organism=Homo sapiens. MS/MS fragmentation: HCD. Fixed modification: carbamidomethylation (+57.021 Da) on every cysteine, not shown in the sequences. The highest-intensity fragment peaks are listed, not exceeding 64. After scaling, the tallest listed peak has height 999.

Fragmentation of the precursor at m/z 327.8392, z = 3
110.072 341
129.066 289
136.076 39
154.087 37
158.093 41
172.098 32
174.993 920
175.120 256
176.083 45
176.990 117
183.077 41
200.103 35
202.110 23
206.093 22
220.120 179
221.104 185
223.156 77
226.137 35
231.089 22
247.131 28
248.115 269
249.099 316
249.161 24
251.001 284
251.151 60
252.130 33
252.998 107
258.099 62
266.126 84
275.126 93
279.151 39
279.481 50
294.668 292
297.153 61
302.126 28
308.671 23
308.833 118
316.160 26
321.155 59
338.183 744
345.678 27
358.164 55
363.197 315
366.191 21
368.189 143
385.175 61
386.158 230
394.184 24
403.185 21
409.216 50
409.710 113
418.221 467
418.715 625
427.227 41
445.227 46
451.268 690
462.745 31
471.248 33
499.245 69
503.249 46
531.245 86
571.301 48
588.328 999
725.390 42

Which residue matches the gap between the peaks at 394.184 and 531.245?
The interval measures 137.061 and matches histidine (H), residue mass 137.059.

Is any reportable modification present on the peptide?
Modifications to report: none.

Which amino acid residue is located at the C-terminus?
R = arginine.

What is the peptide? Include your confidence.
GAQHHIYR, probability 99%

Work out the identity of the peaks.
{"imm(H)": 110.072, "b2": 129.066, "imm(Y)": 136.076, "y1-NH3": 158.093, "y1": 175.120, "int AQ": 200.103, "int HI-CO": 223.156, "y3++": 226.137, "int HH-CO": 247.131, "int HI": 251.151, "b5++": 266.126, "int HH": 275.126, "y4++": 294.668, "y7+++": 308.833, "y2-NH3": 321.155, "y2": 338.183, "y5++": 363.197, "a4": 366.191, "b4": 394.184, "int QHH": 403.185, "y6-NH3++": 418.715, "y6++": 427.227, "y3": 451.268, "y7++": 462.745, "a5": 503.249, "b5": 531.245, "y4-NH3": 571.301, "y4": 588.328, "y5": 725.390}